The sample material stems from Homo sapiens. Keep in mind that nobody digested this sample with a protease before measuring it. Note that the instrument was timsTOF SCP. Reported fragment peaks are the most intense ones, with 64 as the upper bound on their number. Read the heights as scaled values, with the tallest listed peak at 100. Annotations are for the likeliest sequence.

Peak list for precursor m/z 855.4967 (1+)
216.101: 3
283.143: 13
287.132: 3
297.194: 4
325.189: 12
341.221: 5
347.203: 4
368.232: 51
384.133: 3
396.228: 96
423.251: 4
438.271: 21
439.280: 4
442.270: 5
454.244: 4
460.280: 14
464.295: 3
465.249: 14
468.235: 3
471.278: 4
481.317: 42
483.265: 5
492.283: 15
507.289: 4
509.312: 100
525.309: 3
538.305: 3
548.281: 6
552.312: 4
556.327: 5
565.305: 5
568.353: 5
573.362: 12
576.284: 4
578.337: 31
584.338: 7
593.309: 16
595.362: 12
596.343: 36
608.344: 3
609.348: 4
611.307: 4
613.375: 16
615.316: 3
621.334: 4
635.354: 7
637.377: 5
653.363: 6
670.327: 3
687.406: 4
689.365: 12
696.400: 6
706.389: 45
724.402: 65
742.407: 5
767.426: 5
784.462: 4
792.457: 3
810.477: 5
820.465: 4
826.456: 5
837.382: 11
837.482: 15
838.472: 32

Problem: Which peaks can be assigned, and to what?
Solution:
m/z 216.101: internal SQ
m/z 283.143: b3
m/z 325.189: internal PNI
m/z 341.221: internal NII
m/z 368.232: a4
m/z 396.228: b4
m/z 438.271: internal PNII
m/z 439.280: internal PNII iso1
m/z 442.270: y4-18
m/z 460.280: y4
m/z 481.317: a5
m/z 492.283: b5-17
m/z 509.312: b5
m/z 525.309: internal PNIIS
m/z 568.353: a6
m/z 573.362: y5
m/z 578.337: b6-18
m/z 596.343: b6
m/z 653.363: internal PNIISQ
m/z 687.406: y6
m/z 696.400: a7
m/z 706.389: b7-18
m/z 724.402: b7
m/z 767.426: y7-17
m/z 784.462: y7
m/z 837.482: p-18
m/z 838.472: p-17

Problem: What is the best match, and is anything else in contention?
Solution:
#1 APNIISQL 0.99

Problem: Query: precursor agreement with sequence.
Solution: From the calculated m/z, 855.4934, an error of +3.8 ppm follows.